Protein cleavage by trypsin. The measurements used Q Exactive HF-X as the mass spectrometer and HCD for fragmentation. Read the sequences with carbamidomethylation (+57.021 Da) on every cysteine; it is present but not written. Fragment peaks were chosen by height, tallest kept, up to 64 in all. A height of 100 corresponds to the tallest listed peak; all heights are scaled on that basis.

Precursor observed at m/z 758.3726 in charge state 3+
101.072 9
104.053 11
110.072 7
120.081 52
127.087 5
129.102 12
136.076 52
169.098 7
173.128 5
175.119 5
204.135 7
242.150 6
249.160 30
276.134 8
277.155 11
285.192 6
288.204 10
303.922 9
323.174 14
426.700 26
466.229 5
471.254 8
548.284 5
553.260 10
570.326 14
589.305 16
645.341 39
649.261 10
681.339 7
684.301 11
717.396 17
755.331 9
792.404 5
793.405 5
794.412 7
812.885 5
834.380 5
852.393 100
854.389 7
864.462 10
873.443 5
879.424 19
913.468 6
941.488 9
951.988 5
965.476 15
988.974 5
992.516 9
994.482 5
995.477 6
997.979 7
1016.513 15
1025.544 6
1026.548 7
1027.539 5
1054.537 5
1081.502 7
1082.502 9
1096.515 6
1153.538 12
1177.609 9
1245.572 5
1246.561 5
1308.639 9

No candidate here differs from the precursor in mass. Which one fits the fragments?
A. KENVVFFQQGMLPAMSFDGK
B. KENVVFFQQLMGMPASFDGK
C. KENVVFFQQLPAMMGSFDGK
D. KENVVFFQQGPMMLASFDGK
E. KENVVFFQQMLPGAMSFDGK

Option A.

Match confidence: 99%
Peak assignments:
mz,ion
852.393,y8
120.081,imm F
426.700,y8++
717.396,b6
589.305,b10++
965.476,y9
570.326,b5
129.102,y1-H2O
1153.538,y11
104.053,imm M
277.155,b5-NH3++
684.301,y6
649.261,internal PAMSFD
553.260,y5
864.462,b7
1177.609,b10
1308.639,b11
101.072,imm Q
755.331,y7
992.516,b8
276.134,internal FQ
471.254,b4
204.135,y2
169.098,internal PA
1096.515,y10
834.380,y8-H2O
466.229,y4